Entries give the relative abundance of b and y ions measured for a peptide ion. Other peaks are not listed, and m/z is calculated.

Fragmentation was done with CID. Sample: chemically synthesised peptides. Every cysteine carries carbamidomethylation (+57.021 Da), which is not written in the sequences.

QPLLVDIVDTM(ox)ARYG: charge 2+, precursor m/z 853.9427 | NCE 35
1. 339.20:1.0 [b3]
2. 395.20:11.0 [y3]
3. 415.18:2.0 [y7^2+]
4. 452.29:3.0 [b4]
5. 466.24:18.0 [y4]
6. 551.36:9.0 [b5]
7. 613.28:18.0 [y5]
8. 628.30:3.0 [y11^2+]
9. 666.38:10.0 [b6]
10. 684.85:5.0 [y12^2+]
11. 714.32:31.0 [y6]
12. 734.90:24.0 [b13^2+]
13. 741.39:11.0 [y13^2+]
14. 779.47:47.0 [b7]
15. 789.91:17.0 [y14^2+]
16. 816.43:36.0 [b14^2+]
17. 829.35:74.0 [y7]
18. 878.53:6.0 [b8]
19. 928.42:66.0 [y8]
20. 993.56:7.0 [b9]
21. 1041.50:29.0 [y9]
22. 1094.61:2.0 [b10]
23. 1156.53:100.0 [y10]
24. 1241.64:3.0 [b11]
25. 1255.60:33.0 [y11]
26. 1312.68:2.0 [b12]
27. 1368.68:5.0 [y12]
28. 1481.77:2.0 [y13]

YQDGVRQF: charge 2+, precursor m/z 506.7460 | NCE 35
1. 166.09:3.0 [y1]
2. 275.16:11.0 [y4^2+]
3. 292.13:40.0 [b2]
4. 294.14:3.0 [y2]
5. 360.18:2.0 [b6^2+]
6. 407.16:13.0 [b3]
7. 424.21:15.0 [b7^2+]
8. 425.21:6.0 [y7^2+]
9. 450.25:21.0 [y3]
10. 464.18:1.0 [b4]
11. 549.31:3.0 [y4]
12. 563.25:4.0 [b5]
13. 606.34:18.0 [y5]
14. 719.35:5.0 [b6]
15. 721.36:100.0 [y6]
16. 847.41:4.0 [b7]
17. 849.42:2.0 [y7]

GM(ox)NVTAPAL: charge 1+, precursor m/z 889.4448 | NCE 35
1. 300.19:4.0 [y3]
2. 319.11:1.0 [b3]
3. 371.23:4.0 [y4]
4. 418.18:5.0 [b4]
5. 472.28:4.0 [y5]
6. 519.22:3.0 [b5]
7. 571.34:2.0 [y6]
8. 590.26:100.0 [b6]
9. 685.39:2.0 [y7]
10. 687.31:2.0 [b7]
11. 758.35:17.0 [b8]

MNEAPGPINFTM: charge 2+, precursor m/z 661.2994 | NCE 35
1. 246.09:7.0 [b2]
2. 251.11:3.0 [y2]
3. 375.13:7.0 [b3]
4. 398.17:1.0 [y3]
5. 446.17:48.0 [b4]
6. 512.22:16.0 [y4]
7. 543.22:2.0 [b5]
8. 600.24:3.0 [b6]
9. 625.30:2.0 [y5]
10. 722.35:3.0 [y6]
11. 779.38:3.0 [y7]
12. 810.38:20.0 [b8]
13. 876.43:100.0 [y8]
14. 924.42:3.0 [b9]
15. 947.47:9.0 [y9]
16. 1071.49:5.0 [b10]
17. 1172.54:4.0 [b11]

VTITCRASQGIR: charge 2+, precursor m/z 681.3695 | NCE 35
1. 201.12:4.0 [b2]
2. 345.22:20.0 [y3]
3. 394.23:8.0 [y7^2+]
4. 401.72:8.0 [b7^2+]
5. 415.26:12.0 [b4]
6. 473.28:16.0 [y4]
7. 474.25:20.0 [y8^2+]
8. 509.26:4.0 [b9^2+]
9. 524.77:12.0 [y9^2+]
10. 537.77:4.0 [b10^2+]
11. 560.32:44.0 [y5]
12. 575.29:12.0 [b5]
13. 581.31:16.0 [y10^2+]
14. 594.31:4.0 [b11^2+]
15. 631.35:100.0 [y6]
16. 731.39:28.0 [b6]
17. 802.42:20.0 [b7]
18. 889.46:24.0 [b8]
19. 1017.51:40.0 [b9]
20. 1048.53:4.0 [y9]
21. 1074.54:36.0 [b10]
22. 1187.62:88.0 [b11]

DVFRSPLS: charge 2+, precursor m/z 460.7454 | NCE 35
1. 215.10:33.0 [b2]
2. 353.70:13.0 [y6^2+]
3. 362.17:12.0 [b3]
4. 403.22:1.0 [y4]
5. 408.22:3.0 [b7^2+]
6. 559.32:28.0 [y5]
7. 706.39:100.0 [y6]
8. 815.44:2.0 [b7]